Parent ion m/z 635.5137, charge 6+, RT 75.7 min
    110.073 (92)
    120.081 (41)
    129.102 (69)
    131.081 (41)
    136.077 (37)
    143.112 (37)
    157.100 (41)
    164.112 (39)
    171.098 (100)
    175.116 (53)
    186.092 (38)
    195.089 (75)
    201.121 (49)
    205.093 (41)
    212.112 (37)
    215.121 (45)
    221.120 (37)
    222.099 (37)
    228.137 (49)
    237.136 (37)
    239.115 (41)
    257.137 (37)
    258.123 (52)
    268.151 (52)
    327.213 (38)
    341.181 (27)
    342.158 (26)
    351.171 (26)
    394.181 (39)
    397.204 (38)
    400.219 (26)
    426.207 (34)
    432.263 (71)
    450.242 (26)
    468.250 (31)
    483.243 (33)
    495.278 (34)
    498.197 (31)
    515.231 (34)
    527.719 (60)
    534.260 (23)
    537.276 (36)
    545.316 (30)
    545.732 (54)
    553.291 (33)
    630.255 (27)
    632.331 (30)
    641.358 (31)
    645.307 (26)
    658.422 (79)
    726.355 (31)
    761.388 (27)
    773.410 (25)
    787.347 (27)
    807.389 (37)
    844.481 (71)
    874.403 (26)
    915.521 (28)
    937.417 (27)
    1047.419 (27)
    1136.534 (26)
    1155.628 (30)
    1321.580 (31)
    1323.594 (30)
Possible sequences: {"VKQEVGIPTSAVGLITHVGQAQGHLDRGDADIISLGR": 0.60}
Neutral mass: 3807.039 Da
Peak identities:
y1+	175.116
y6+	658.422
y8+	844.481
b6+	641.358
b18++	915.521
y3-H2O+	327.213
b4-NH3+	468.250
imm. H	110.073

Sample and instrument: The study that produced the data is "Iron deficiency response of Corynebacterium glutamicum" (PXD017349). The sample under study is from Corynebacterium glutamicum ATCC 13032. Cells disrupted by bead beating; soluble proteins digested in solution with trypsin; ultrafiltered through a 10 kDa filter; nanoLC-MS/MS shotgun (DDA) and SWATH-MS on a TripleTOF 6600. Experimental condition: strain: ATCC 13032; genotype: wild type; material: cells; medium: glucose minimal medium; time: late exponential phase; treatment: regular iron; dose: 36 µM iron. The digestion used trypsin. The instrument was TripleTOF 6600.